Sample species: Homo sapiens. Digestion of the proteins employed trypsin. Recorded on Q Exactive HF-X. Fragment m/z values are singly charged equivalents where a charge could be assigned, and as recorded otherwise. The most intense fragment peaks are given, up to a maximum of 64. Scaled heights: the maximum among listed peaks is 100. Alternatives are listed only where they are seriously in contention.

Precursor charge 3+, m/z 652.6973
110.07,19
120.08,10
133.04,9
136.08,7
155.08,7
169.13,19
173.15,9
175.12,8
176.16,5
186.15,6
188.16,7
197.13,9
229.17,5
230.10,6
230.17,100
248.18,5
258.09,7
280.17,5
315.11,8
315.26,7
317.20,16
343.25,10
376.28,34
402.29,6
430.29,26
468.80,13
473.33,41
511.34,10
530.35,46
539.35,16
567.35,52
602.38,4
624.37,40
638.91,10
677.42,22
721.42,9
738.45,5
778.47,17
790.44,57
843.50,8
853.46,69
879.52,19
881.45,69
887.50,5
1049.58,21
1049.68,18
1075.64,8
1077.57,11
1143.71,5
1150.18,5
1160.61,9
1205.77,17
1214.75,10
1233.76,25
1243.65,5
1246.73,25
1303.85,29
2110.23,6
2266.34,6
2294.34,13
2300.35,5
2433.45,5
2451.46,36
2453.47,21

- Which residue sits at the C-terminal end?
  K, lysine.

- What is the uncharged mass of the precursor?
  1955.070 Da; that is (m/z − 1.00728) times 3.

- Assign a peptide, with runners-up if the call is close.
  (tmt)-SLHGPC(cam)PVTTFGPK(tmt) (firm)

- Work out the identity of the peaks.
  imm(H) (110.07), imm(F) (120.08), imm(C(cam)) (133.04), int. GP (155.08), int. PV-CO (169.13), int. PV (197.13), int. PC(cam)-CO (230.10), whole tag (230.17), int. PC(cam) (258.09), int. GPC(cam) (315.11), b1 (317.20), y1 (376.28), a2 (402.29), b2 (430.29), y2 (473.33), y3 (530.35), a3 (539.35), b3 (567.35), b4 (624.37), y4 (677.42), b5 (721.42), y5 (778.47), a6 (853.46), y6 (879.52), b6 (881.45), a8 (1049.58), y8 (1075.64), b8 (1077.57), b9-H2O (1160.61)

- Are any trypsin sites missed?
  There are none.

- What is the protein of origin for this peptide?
  NAD kinase (NADK, O95544), residues 64 to 77.

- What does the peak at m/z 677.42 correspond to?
  That peak, m/z 677.42, is y4: the last 4 residues (FGPK), charge 1+.

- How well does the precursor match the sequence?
  The expected m/z is 652.6974, making the error -0.2 ppm.